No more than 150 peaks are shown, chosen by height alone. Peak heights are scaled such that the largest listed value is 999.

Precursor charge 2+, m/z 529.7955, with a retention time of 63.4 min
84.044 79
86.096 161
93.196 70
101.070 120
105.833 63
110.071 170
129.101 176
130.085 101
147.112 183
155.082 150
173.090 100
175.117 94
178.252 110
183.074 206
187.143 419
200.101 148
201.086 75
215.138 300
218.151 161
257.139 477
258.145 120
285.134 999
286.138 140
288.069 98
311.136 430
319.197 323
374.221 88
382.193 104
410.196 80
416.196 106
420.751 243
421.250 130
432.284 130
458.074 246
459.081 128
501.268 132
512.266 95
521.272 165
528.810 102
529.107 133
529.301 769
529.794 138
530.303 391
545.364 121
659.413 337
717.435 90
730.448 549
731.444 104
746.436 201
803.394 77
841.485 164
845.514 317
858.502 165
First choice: EAQANLLTAK (confidence 99%)
Mods: none
Molecular formula: C45H79N13O16
Error: -0.3 ppm
Explained intensity: 48%
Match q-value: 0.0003
Measured neutral mass: 1057.576 Da
Peak identities: 84.044 is E-H2O immonium, 86.096 is L/I immonium, 101.070 is Q immonium, 129.101 is y(1)-H2O, 130.085 is y(1)-NH3, 147.112 is y(1), 173.090 is a(2), 183.074 is b(2)-H2O, 187.143 is int(LT-CO), 200.101 is int(AQ), 201.086 is b(2), 215.138 is int(LT), 218.151 is y(2), 311.136 is b(3)-H2O, 319.197 is y(3), 420.751 is y(8)-H2O(2+), 421.250 is y(8)-H2O(2+) 13C, 432.284 is y(4), 521.272 is p-NH3(2+), 529.794 is p(2+), 545.364 is y(5), 659.413 is y(6), 730.448 is y(7), 841.485 is y(8)-NH3, 858.502 is y(8)

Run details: Recorded for this sample: organism: Saccharomyces cerevisiae. The protease here was trypsin. The peptide ions were fragmented by HCD.